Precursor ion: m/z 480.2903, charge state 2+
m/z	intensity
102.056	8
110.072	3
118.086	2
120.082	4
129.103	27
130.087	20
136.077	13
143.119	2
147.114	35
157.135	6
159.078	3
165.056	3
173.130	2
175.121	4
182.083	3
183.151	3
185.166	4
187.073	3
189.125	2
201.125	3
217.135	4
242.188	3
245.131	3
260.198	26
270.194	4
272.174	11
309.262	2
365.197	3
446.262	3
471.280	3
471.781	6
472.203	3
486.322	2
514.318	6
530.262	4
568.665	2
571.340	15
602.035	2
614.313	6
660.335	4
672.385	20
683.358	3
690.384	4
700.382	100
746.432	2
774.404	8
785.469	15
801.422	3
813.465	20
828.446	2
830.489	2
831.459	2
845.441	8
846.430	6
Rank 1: RLPFGEIK [95%]
Modifications: none | Chemical formula: C45H74N12O11 | Monoisotopic mass: 958.5600 Da | Precursor error: +6.3 ppm | Explained intensity: 74% | Cleavages seen: 5 of 7 | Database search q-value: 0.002 | Observed mass: 958.566 Da | Peptide ends: one end was not made by the enzyme
Ion assignments: imm. E at 102.06 | imm. F at 120.08 | y1-H2O at 129.10 | y1-NH3 at 130.09 | y1 at 147.11 | internal GE-CO at 159.08 | internal GE at 187.07 | internal PF-CO at 217.14 | y2-H2O at 242.19 | internal PF at 245.13 | y2 at 260.20 | b2 at 270.19 | y4 at 446.26 | prec-H2O(2+) at 471.28 | prec-NH3(2+) at 471.78 | a4 at 486.32 | b4 at 514.32 | b5 at 571.34 | a6 at 672.39 | b6-NH3 at 683.36 | y6 at 690.38 | b6 at 700.38 | a7 at 785.47 | b7 at 813.47

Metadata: The sample material stems from Desulfofundulus sp. TPOSR. The sample: strain: TPOSR (DSM 110707); genome: GCF_011393055.1; material: cells; treatment: methanol (20 mM) as electron donor; time: mid-exponential phase. Enzyme: trypsin. How were the spectra acquired? On Orbitrap Exploris 480, using HCD.